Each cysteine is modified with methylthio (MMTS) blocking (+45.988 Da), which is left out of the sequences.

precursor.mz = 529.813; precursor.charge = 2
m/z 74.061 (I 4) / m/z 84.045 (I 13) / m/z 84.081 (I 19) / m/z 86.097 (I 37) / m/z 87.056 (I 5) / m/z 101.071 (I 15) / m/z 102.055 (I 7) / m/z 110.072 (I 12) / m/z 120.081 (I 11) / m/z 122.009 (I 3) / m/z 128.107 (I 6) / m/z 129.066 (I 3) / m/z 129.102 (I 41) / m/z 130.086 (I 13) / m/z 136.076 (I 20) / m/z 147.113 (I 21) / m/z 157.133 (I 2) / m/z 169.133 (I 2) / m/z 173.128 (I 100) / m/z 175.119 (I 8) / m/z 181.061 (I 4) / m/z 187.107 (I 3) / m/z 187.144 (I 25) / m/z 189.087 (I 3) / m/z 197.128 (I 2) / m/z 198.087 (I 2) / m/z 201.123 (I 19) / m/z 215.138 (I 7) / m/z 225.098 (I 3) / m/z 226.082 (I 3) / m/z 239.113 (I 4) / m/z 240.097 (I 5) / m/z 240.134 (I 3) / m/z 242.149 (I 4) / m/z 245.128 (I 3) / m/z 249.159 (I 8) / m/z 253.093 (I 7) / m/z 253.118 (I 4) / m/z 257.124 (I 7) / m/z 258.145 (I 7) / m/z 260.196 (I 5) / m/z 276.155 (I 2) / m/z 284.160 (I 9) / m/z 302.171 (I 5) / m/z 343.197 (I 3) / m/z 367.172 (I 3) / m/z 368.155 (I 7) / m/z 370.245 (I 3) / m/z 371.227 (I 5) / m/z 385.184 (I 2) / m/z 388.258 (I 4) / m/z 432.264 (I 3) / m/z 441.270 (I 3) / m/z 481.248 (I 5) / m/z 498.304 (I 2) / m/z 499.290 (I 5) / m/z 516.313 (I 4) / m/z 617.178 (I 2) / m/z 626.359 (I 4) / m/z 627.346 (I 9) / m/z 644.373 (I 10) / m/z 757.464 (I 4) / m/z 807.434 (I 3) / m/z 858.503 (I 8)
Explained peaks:
147.11 → y1 +K
260.20 → y2 +L
388.26 → y3 +Q
516.31 → y4 +Q
644.37 → y5 +Q
858.50 → y7 +TL
201.12 → b2 +SI
302.17 → b3 +T
129.10 → y1-H2O
130.09 → y1-NH3
370.25 → y3-H2O
371.23 → y3-NH3
498.30 → y4-H2O
499.29 → y4-NH3
627.35 → y5-NH3
284.16 → b3-H2O
173.13 → a2
187.14 → int IT-CO
197.13 → int IT-H2O
215.14 → int IT
242.15 → int LQ
257.12 → int QQ
343.20 → int TLQ
385.18 → int QQQ
74.06 → imm T
84.05 → imm Q-NH3
84.08 → imm K-NH3
86.10 → imm L/I
101.07 → imm Q
Peptide call: SITLQQQLK, probability 0.99
Mods: none
Bond coverage: 7 of 8
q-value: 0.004
Source protein: DNA topoisomerase 1 (TOP1, P11387)
Position in protein: 595-603
Protein's organism: Homo sapiens
Observed mass: 1057.611 Da
Specificity: one end was not made by the enzyme
Order taken from the database: S1-I2

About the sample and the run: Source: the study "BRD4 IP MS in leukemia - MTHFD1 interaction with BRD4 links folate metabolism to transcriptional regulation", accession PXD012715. This sample is of Homo sapiens origin. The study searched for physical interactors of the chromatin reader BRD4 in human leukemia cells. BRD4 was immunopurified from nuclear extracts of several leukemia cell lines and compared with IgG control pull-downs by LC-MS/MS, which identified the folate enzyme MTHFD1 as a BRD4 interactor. Recorded for this sample: strain: MV4-11; material: nuclear extract of leukemia cells; treatment: anti-BRD4 pull-down; extract: BRD4 immunopurification, on-bead digest. The digest was prepared with trypsin. Spectra were acquired by HCD fragmentation; the instrument was Q Exactive.